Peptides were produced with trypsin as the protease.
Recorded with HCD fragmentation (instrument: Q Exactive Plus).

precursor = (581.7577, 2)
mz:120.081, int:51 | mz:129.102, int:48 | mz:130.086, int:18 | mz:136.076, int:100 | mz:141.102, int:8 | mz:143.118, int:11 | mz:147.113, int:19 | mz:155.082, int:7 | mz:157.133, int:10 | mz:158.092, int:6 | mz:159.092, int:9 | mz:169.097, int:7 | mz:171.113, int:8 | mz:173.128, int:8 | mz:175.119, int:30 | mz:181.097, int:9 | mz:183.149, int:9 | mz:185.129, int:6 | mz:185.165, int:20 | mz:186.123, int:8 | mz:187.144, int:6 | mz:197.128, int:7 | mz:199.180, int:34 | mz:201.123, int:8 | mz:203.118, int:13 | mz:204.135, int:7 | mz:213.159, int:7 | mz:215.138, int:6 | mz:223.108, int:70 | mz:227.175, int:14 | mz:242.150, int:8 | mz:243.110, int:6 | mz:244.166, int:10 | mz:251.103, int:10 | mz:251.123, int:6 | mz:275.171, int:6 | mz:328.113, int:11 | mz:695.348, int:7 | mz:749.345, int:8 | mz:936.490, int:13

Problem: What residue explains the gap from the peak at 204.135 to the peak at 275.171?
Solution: The peaks are 71.036 apart, matching alanine (A) with residue mass 71.037.

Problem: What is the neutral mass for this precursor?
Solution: Take the m/z, subtract 1.00728, multiply what remains by 2, and you get 1161.501 Da.

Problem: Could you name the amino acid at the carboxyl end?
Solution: K (lysine).

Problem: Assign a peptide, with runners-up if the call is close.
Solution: SYYPDDFAGK
Assignment confidence: 99%
Lower-ranked matches: none found

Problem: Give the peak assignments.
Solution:
- 136.076: imm(Y)
- 223.108: a2
- 120.081: imm(F)
- 129.102: y1-H2O
- 147.113: y1
- 130.086: y1-NH3
- 328.113: internal PDD
- 251.103: b2
- 749.345: y7
- 186.123: y2-H2O
- 204.135: y2
- 275.171: y3